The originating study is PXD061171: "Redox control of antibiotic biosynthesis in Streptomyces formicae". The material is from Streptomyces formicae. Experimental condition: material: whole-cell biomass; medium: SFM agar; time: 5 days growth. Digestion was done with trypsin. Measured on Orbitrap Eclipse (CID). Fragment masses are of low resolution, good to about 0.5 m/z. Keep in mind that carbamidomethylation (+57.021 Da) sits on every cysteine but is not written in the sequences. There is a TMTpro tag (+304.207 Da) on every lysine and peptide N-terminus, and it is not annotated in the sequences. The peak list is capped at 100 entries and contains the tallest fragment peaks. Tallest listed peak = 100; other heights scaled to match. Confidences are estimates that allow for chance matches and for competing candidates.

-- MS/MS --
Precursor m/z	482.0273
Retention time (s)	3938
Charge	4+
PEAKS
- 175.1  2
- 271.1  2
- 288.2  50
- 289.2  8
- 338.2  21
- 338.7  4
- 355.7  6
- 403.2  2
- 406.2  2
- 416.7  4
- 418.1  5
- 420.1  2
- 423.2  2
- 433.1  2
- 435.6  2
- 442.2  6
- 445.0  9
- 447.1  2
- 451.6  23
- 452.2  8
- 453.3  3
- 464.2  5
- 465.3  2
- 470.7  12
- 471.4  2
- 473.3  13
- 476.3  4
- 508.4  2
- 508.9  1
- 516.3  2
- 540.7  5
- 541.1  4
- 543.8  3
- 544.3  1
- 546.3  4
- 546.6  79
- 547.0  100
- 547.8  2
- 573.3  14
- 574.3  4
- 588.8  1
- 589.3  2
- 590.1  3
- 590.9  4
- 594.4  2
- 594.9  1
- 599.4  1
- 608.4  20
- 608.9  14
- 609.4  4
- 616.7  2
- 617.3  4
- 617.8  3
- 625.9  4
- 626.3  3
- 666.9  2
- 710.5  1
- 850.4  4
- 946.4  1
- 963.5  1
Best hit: RVDQLGLEHGLDLR
Certainty: almost certain
Monoisotopic mass: 1924.0815 Da
Share of listed intensity explained: 52%
Cleavages seen: 6 of 13
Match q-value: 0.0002
Observed mass: 1924.080 Da
Order not shown by the fragments: R1-D3, Q4-L7, L11-D12, L13-R14
Interpreted peaks: 288.2 y2+; 516.3 y4+; 573.3 y5+; 355.7 y6++; 625.9 y11++; 338.2 b3++; 543.8 b7++; 608.4 b8++; 451.6 b9+++; 470.7 b10+++; 547.0 b12+++; 574.3 y5+ iso1